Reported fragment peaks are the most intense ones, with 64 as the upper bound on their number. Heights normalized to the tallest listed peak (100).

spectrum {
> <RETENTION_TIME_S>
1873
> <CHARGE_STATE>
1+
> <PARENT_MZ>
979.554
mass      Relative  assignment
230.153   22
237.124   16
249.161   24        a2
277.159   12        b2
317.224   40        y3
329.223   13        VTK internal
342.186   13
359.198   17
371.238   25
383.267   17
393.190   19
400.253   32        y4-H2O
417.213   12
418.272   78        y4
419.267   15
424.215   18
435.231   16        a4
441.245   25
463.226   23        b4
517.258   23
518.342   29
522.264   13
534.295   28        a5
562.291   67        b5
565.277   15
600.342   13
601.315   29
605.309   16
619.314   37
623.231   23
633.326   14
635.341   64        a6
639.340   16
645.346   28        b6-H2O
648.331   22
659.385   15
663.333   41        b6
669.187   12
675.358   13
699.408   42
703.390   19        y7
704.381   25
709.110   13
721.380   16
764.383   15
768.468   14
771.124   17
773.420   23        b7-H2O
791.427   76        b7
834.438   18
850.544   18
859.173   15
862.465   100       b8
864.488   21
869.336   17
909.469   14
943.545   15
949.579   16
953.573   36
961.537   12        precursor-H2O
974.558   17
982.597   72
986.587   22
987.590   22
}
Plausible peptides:
1. YLGEVTKAV | high
PTMs: none | Matched intensity: 43% | Bonds covered: 6 of 8 | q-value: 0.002 | Residues whose order the peaks leave open: Y1-L2, G3-E4

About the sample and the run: Material from Homo sapiens was analysed. Recorded for this sample: material: pancreatic islets; clinical group: non-diabetic donor; treatment: none (untreated); extract: HLA class I-bound peptides (W6/32 immunoprecipitation). The peptides were measured without protease digestion. The measurements were made on timsTOF SCP.